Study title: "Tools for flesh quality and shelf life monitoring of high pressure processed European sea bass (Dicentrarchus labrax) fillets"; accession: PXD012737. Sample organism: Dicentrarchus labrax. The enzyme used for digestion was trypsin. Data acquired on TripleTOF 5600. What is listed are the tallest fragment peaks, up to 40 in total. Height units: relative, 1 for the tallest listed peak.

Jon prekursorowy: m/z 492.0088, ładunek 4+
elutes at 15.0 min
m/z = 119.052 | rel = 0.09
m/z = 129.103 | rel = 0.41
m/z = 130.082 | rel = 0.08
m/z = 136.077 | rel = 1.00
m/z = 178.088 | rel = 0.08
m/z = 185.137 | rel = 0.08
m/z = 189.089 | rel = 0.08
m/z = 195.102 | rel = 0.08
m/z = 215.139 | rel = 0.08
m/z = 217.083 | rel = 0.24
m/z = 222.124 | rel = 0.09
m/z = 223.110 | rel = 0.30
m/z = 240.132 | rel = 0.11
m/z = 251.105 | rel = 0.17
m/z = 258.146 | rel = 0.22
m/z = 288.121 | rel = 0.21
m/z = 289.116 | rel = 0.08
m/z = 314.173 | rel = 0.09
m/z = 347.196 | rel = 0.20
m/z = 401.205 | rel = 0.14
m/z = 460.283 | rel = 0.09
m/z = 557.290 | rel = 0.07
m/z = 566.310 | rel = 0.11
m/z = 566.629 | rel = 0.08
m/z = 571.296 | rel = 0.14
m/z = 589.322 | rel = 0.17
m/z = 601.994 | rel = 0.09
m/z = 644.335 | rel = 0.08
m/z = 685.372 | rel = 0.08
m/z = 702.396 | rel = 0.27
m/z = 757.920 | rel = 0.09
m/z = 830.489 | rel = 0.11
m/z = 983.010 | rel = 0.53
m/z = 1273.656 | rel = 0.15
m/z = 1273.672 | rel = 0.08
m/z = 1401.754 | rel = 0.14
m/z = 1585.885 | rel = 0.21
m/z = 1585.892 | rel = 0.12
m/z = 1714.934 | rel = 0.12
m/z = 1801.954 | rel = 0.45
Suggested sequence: YSEALKDAQEKLELAEK (confidence 99%)
Mods: none
Calculated mass: 1964.0102 Da
Error: -2.1 ppm
Observed mass: 1964.006 Da
Order not fixed by the main ion series: D7-E10, A15-K17
Identified fragments: 347.20 [y3], 460.28 [y4], 589.32 [y5], 702.40 [y6], 830.49 [y7], 1273.66 [y11], 1401.75 [y12], 757.92 [y13²⁺], 1585.89 [y14], 1714.93 [y15], 1801.95 [y16], 251.11 [b2], 129.10 [y1-H2O], 258.15 [y2-H2O], 685.37 [y6-NH3], 223.11 [a2], 983.01 [parent²⁺], 217.08 [internal-SE], 288.12 [internal-SEA], 314.17 [internal-EAL], 401.21 [internal-SEAL], 136.08 [Imm-Y]